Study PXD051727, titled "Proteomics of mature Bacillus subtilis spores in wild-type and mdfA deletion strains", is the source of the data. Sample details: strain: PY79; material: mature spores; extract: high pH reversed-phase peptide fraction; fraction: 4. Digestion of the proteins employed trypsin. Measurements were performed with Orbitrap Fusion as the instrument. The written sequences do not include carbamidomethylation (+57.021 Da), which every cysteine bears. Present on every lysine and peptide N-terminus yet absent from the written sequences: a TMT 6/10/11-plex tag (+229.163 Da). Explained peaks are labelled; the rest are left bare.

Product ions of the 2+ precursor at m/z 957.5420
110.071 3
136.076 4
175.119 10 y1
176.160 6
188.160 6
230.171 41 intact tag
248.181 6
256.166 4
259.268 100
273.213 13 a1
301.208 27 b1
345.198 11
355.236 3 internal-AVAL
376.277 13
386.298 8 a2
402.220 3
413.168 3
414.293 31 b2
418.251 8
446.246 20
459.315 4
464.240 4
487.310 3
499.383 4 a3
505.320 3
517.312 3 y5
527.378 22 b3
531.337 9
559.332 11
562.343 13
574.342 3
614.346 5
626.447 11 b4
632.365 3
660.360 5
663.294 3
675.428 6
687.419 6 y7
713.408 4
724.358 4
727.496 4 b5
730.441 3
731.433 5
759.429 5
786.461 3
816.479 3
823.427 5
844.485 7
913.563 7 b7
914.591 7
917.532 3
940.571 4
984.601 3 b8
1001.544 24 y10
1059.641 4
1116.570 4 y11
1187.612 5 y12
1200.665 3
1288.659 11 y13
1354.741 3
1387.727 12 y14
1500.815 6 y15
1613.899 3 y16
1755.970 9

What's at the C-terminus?
Arginine, written R.

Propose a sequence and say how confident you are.
ALIVTADANEAVALSAR
Estimated confidence: almost certain

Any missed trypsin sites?
It has none.

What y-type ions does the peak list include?
y1, y5, y7, y10, y11, y12, y13, y14, y15 and y16.

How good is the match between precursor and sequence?
theoretical_mz=957.5465; error=-4.7 ppm.

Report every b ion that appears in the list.
b1, b2, b3, b4, b5, b7 and b8.